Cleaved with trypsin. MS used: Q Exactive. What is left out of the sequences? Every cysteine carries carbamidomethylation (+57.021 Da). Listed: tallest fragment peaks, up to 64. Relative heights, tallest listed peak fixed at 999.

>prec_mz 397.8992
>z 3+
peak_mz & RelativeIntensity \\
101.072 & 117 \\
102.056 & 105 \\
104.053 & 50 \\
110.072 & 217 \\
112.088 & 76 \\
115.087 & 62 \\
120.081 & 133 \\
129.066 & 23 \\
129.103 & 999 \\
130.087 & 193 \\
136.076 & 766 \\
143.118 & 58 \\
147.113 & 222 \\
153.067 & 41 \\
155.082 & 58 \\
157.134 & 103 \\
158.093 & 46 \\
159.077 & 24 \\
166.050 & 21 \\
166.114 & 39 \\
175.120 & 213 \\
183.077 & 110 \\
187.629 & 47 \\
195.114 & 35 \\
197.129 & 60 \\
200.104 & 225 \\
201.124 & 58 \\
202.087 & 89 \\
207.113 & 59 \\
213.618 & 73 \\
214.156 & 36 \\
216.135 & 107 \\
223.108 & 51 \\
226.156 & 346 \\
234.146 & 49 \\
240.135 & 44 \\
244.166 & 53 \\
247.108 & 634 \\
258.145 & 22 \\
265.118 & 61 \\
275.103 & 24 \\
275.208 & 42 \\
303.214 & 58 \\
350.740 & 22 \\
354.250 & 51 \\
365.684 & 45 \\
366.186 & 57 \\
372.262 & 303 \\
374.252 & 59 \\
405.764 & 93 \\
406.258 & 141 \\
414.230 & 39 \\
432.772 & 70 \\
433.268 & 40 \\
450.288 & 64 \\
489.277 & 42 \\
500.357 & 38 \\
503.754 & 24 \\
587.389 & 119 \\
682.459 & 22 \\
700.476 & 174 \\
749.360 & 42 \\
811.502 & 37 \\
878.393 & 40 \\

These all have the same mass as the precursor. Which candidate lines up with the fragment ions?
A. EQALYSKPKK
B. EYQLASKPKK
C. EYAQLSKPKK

(C)
b and y ions matched to peaks: 5 for A, 6 for B and 8 for C.

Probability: 0.90
Annotated peaks: 101.072 -> imm(Q) | 102.056 -> a1 | 129.103 -> y1-H2O | 130.087 -> y1-NH3 | 136.076 -> imm(Y) | 147.113 -> y1 | 265.118 -> a2 | 275.103 -> b2-H2O | 275.208 -> y2 | 350.740 -> y6^2 | 354.250 -> y3-H2O | 372.262 -> y3 | 405.764 -> y7-H2O^2 | 406.258 -> y7-NH3^2 | 450.288 -> y8^2 | 500.357 -> y4 | 587.389 -> y5 | 682.459 -> y6-H2O | 700.476 -> y6 | 811.502 -> y7-NH3